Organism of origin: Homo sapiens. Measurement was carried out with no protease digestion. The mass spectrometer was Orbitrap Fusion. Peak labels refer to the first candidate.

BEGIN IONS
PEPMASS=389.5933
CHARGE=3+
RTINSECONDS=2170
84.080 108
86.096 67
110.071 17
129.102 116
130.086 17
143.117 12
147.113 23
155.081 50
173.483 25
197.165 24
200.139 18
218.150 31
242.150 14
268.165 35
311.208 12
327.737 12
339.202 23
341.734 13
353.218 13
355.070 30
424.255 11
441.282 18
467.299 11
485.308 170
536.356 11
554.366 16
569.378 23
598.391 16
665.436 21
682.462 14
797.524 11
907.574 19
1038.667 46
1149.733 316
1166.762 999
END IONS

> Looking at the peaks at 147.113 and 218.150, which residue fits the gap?
The two peaks differ by 71.037; this matches alanine (A), residue mass 71.037.

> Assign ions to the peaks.
147.11 -> y1 +K; 218.15 -> y2 +A; 485.31 -> y5 +PGI; 598.39 -> y6 +L; 797.52 -> y8 +AK; 1038.67 -> y10 +IQ; 441.28 -> b4; 569.38 -> b5 +K; 682.46 -> b6 +L; 341.73 -> b6++; 129.10 -> y1-H2O; 130.09 -> y1-NH3; 200.14 -> y2-H2O; 353.22 -> b3-NH3; 424.26 -> b4-NH3; 665.44 -> b6-NH3; 1166.76 -> prec; 242.15 -> internal-GIA; 268.17 -> internal-LPG; 339.20 -> internal-PGIA; 84.08 -> immonium K-NH3; 86.10 -> immonium L/I

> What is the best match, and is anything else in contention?
- KIQAKLPGIAK, probability 99%

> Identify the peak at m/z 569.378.
The identity of the m/z 569.378 peak is b5: the first 5 residues (KIQAK), charge 1+.

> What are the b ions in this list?
b4, b5 and b6.